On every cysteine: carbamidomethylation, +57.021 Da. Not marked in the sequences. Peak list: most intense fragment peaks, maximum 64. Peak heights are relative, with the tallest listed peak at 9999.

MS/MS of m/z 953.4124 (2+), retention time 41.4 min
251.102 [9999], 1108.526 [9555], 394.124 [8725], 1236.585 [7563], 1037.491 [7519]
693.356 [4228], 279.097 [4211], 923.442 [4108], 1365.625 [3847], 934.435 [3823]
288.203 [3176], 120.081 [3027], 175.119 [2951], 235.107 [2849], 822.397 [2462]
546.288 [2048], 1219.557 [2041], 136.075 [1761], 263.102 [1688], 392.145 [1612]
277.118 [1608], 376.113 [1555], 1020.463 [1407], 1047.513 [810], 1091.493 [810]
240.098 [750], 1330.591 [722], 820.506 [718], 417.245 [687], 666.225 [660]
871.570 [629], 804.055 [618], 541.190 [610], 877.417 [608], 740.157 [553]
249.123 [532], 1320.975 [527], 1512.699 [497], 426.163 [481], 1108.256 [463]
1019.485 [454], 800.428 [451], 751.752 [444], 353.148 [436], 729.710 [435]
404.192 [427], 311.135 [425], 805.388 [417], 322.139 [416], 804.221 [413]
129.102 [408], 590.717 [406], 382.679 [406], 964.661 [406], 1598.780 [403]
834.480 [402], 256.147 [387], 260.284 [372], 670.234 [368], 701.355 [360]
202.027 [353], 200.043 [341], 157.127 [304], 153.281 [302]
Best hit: DYDFEQANTEFEELR (prob. 99%)
Modified residues: none; Monoisotopic mass: 1904.8065 Da; Mass error: +2.0 ppm
Annotated peaks: F immonium at 120.081, Y immonium at 136.075, y1 at 175.119, internal DF-CO at 235.107, internal FE-CO at 249.123, a2 at 251.102, internal DF at 263.102, internal FE at 277.118, b2 at 279.097, y2 at 288.203, b3-H2O at 376.113, internal DFE at 392.145, b3 at 394.124, y3 at 417.245, internal YDF at 426.163, b4 at 541.190, y4 at 546.288, b5 at 670.234, y5 at 693.356, y6 at 822.397, y7 at 923.442, y8-H2O at 1019.485, y8-NH3 at 1020.463, y8 at 1037.491, y9-NH3 at 1091.493, y9 at 1108.526, y10-NH3 at 1219.557, y10 at 1236.585, y11 at 1365.625, y12 at 1512.699

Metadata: The peptides result from digestion with trypsin. Data acquired on Orbitrap Fusion.